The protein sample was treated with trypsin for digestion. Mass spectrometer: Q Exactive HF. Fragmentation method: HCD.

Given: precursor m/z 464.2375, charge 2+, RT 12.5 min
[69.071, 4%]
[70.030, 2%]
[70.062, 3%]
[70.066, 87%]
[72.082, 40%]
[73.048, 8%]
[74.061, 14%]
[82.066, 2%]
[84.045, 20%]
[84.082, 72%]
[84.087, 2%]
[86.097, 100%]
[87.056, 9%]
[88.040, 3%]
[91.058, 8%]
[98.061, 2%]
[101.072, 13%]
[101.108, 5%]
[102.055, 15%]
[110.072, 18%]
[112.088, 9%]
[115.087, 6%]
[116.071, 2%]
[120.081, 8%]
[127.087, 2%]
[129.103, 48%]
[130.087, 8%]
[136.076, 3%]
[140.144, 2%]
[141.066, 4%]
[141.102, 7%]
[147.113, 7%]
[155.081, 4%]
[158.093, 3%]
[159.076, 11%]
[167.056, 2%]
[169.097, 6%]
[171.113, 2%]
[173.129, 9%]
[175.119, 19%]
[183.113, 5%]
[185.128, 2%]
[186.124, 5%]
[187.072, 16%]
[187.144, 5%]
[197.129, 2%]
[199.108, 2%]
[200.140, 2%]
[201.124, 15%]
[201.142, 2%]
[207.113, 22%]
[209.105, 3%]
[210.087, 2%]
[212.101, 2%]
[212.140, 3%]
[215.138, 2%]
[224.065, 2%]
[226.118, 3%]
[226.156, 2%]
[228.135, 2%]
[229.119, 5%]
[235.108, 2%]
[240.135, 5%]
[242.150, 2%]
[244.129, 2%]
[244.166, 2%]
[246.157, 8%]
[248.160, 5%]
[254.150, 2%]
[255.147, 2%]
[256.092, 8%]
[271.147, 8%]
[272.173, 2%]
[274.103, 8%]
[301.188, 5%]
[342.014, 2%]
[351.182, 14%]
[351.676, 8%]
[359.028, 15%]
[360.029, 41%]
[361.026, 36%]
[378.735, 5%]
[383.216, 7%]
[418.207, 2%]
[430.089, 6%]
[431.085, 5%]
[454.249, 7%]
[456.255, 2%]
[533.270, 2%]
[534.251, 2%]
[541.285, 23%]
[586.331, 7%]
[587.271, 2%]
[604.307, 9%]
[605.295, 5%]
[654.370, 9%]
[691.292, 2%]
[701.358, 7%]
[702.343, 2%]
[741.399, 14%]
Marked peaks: y1 +R at 175.119, y2 +A at 246.157, y3 +H at 383.216, y4 +A at 454.249, y5 +S at 541.285, y5^2 at 271.147, y6 +L at 654.370, y7 +S at 741.399, b2 +GE at 187.072, b3 +S at 274.103, y1-NH3 at 158.093, b3-H2O at 256.092, a2 at 159.076, E-H2O immonium at 84.045, L/I immonium at 86.097, E immonium at 102.055, H immonium at 110.072, R-NH3 immonium at 112.088
ID: GESLSAHAR
Probability: 99%
Not ruled out: n/a
Molecular formula: C37H62N14O14
Monoisotopic mass: 926.4570 Da
Precursor error: +3.7 ppm
Explained intensity: 31%
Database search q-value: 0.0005
Observed mass: 926.460 Da
Order taken from the database: G1-E2